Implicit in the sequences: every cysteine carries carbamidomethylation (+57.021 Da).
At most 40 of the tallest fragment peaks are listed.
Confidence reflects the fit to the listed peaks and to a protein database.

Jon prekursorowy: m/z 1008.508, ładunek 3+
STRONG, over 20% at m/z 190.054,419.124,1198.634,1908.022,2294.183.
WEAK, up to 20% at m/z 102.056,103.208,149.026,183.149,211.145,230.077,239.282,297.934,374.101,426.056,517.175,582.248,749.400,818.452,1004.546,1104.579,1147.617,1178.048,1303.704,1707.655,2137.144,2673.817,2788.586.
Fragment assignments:
190.054 → b1
1908.022 → y18
419.124 → b3
2294.183 → y22
1147.617 → y22++
183.149 → int(PL-CO)
1178.048 → b22-NH3++
230.077 → int(DN)
102.056 → imm. E
211.145 → int(PL)
Likeliest peptide: [Acetyl]-M[Oxidation]DNPLTSAEVFQLNSVSGGLRPGTISFK
How sure: tentative
Measured neutral mass: 3022.502 Da

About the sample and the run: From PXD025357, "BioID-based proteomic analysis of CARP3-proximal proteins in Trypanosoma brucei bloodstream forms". organism=Trypanosoma brucei. Experimental condition: material: cells; time: bloodstream form. The digest was prepared with trypsin. The instrument in this experiment was Q Exactive. Where isotope peaks gave a fragment's charge, it was converted to its singly charged m/z.